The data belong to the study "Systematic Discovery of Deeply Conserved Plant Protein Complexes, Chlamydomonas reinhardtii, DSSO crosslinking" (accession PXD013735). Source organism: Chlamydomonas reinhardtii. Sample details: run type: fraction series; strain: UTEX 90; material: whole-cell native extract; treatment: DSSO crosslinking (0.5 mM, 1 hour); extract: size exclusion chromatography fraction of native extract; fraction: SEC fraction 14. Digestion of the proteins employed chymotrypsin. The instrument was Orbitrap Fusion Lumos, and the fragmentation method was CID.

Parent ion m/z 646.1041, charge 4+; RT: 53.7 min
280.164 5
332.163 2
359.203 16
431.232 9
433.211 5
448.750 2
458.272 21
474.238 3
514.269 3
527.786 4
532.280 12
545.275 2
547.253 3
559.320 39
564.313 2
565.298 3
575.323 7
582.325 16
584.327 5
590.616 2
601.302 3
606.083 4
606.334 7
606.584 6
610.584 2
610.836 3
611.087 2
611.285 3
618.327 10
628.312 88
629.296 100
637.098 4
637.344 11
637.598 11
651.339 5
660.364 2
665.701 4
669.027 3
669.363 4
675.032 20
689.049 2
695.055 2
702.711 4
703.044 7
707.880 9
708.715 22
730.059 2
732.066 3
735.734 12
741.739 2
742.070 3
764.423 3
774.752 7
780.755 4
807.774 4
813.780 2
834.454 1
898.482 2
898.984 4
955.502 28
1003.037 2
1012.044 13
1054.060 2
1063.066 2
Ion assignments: 359.20 y3 +SPR, 458.27 y4 +V, 559.32 y5 +T, 280.16 y5++, 651.34 y11++, 707.88 y12++ +L, 764.42 y13++ +L, 695.06 y18+++, 780.76 y20+++ +QE, 813.78 y21+++ +V, 610.58 y21++++, 448.75 b8++, 527.79 b10++ +GT, 584.33 b11++ +L, 898.48 b16++, 955.50 b17++ +N, 637.34 b17+++, 1012.04 b18++ +I, 675.03 b18+++, 708.72 b19+++ +T, 741.74 b20+++ +V, 834.45 y15-H2O++, 575.32 b11-H2O++, 1003.04 b18-H2O++, 1054.06 b19-NH3++, 610.84 y21++++ iso1, 611.09 y21++++ iso2, 742.07 b20+++ iso1, 898.98 b16++ iso1
Sequence: AAVQELQRGTLLEKEENITVSPR, probability 0.99
PTMs: none
Calculated mass: 2580.3871 Da
Precursor error: +0.1 ppm
Intensity explained: 41%
Cleavages seen: 12 of 22
Organism: Chlamydomonas reinhardtii